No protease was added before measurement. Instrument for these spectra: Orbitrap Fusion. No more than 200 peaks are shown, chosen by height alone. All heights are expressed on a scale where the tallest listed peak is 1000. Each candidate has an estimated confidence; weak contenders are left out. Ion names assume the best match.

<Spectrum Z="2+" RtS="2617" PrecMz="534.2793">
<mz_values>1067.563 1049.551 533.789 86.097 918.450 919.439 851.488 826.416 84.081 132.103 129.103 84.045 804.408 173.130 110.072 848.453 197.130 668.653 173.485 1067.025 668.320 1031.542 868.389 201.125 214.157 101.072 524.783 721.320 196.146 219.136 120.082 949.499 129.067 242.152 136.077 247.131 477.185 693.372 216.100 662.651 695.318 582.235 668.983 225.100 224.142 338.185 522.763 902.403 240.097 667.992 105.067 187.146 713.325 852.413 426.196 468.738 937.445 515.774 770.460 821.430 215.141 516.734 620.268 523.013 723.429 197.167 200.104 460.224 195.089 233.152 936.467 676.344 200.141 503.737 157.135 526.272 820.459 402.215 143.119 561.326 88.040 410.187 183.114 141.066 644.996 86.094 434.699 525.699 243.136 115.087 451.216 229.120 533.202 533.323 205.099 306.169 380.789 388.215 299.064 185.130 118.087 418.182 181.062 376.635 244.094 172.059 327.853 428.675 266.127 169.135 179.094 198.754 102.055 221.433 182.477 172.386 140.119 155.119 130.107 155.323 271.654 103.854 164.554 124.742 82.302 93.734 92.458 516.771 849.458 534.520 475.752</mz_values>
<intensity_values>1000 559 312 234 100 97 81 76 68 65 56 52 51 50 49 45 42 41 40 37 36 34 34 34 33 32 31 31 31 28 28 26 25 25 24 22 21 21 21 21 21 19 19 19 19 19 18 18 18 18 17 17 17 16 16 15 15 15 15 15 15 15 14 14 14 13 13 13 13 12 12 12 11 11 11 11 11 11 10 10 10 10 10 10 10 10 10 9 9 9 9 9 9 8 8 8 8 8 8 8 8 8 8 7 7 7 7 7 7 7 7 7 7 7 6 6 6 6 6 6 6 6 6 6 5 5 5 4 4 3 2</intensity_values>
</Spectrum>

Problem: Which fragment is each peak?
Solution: 84.05: Q-NH3 immonium; 86.10: L/I immonium; 88.04: D immonium; 101.07: a(1); 110.07: H immonium; 132.10: y(1); 214.16: a(2); 224.14: b(2)-H2O; 229.12: y(2)-H2O; 242.15: b(2); 247.13: y(2); 338.19: b(7)-H2O 2+; 402.22: b(8)-H2O 2+; 460.22: b(9)-NH3 2+; 468.74: b(9) 2+; 561.33: b(5)-H2O; 676.34: b(7)-NH3; 693.37: b(7); 695.32: y(7)-H2O; 713.33: y(7); 804.41: b(8)-NH3; 821.43: b(8); 826.42: y(8); 918.45: b(9)-H2O; 919.44: b(9)-NH3; 936.47: b(9); 1067.56: precursor

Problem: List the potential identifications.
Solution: QLLSHGGQDL
Confidence: 99%

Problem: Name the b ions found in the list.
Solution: b2, b7, b8 and b9.